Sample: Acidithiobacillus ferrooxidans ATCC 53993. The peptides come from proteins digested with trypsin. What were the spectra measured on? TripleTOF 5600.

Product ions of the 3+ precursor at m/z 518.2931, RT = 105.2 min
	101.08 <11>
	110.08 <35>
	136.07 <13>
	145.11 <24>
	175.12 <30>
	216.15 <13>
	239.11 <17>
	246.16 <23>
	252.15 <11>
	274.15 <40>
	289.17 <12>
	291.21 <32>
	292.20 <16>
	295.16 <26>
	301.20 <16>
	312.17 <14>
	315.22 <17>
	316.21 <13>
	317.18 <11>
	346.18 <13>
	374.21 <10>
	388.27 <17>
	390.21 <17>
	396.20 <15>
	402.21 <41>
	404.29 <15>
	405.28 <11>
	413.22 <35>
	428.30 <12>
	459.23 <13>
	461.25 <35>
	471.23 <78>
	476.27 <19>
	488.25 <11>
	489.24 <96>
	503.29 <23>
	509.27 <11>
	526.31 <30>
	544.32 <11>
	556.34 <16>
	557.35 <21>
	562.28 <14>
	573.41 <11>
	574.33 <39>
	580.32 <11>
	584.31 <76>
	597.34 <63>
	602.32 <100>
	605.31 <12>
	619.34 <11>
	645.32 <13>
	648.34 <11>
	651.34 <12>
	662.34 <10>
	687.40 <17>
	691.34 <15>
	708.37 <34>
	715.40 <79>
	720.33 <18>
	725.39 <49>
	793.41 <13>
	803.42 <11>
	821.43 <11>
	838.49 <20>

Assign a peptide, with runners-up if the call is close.
[iTRAQ4plex]-EQSLLLQALTHR (firm)

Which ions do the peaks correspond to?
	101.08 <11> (?)
	110.08 <35> (?)
	136.07 <13> (?)
	145.11 <24> (intact tag)
	175.12 <30> (y1)
	216.15 <13> (?)
	239.11 <17> (int. TH)
	246.16 <23> (a1)
	252.15 <11> (?)
	274.15 <40> (b1)
	289.17 <12> (?)
	291.21 <32> (?)
	292.20 <16> (?)
	295.16 <26> (?)
	301.20 <16> (?)
	312.17 <14> (y2)
	315.22 <17> (?)
	316.21 <13> (?)
	317.18 <11> (?)
	346.18 <13> (?)
	374.21 <10> (a2)
	388.27 <17> (?)
	390.21 <17> (?)
	396.20 <15> (y3-NH3)
	402.21 <41> (b2)
	404.29 <15> (?)
	405.28 <11> (?)
	413.22 <35> (y3)
	428.30 <12> (?)
	459.23 <13> (?)
	461.25 <35> (a3)
	471.23 <78> (b3-H2O)
	476.27 <19> (?)
	488.25 <11> (?)
	489.24 <96> (b3)
	503.29 <23> (?)
	509.27 <11> (y4-NH3)
	526.31 <30> (y4)
	544.32 <11> (?)
	556.34 <16> (?)
	557.35 <21> (?)
	562.28 <14> (?)
	573.41 <11> (?)
	574.33 <39> (a4)
	580.32 <11> (y5-NH3)
	584.31 <76> (b4-H2O)
	597.34 <63> (y5)
	602.32 <100> (b4)
	605.31 <12> (?)
	619.34 <11> (?)
	645.32 <13> (?)
	648.34 <11> (?)
	651.34 <12> (?)
	662.34 <10> (?)
	687.40 <17> (?)
	691.34 <15> (?)
	708.37 <34> (y6-NH3)
	715.40 <79> (b5)
	720.33 <18> (?)
	725.39 <49> (y6)
	793.41 <13> (?)
	803.42 <11> (?)
	821.43 <11> (?)
	838.49 <20> (y7)

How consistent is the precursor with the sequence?
Taking 518.3024 as the calculated m/z, the error equals -18.0 ppm.

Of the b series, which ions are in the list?
b1, b2, b3, b4 and b5.

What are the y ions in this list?
y1, y2, y3, y4, y5, y6 and y7.

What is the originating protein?
Ribonuclease 3 (rnc, A0A2W1K518), residues 17 to 28.